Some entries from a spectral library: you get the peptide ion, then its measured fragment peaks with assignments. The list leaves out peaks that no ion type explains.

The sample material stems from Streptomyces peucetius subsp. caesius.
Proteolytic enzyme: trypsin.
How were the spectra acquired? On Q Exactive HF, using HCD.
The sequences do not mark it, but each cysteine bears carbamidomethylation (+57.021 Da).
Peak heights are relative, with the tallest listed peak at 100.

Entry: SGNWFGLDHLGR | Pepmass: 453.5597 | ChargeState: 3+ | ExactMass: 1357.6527
M/Z  Abundance  label
110.072  56  H immonium
117.066  41  a2
120.081  100  F immonium
143.119  27  int GL-CO
145.061  47  b2
158.093  17  y1-NH3
159.092  89  W immonium
171.112  11  int GL
175.119  71  y1
232.141  42  y2
241.094  8  b3-H2O
241.646  32  y4 2+
251.151  19  int HL
259.105  18  b3
299.159  17  y5 2+
345.224  60  y3
355.703  12  y6 2+
384.211  78  y7 2+
457.748  36  y8 2+
482.283  78  y4
542.273  44  y9-NH3 2+
597.311  49  y5
767.416  85  y7
914.482  28  y8
//
Conf.: high

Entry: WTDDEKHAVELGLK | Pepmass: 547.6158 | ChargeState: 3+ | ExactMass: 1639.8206
M/Z  Abundance  label
129.103  53  y1-H2O
130.087  23  y1-NH3
147.113  40  y1
159.092  100  W immonium
260.196  11  y2
317.218  17  y3
332.108  10  int TDD
430.301  15  y4
433.760  18  y8 2+
559.344  11  y5
562.330  12  y10 2+
677.351  12  y12 2+
718.870  12  y13-H2O 2+
727.879  13  y13 2+
728.386  16  y13 2+ isotope
729.450  21  y7
866.518  39  y8
//
Conf.: high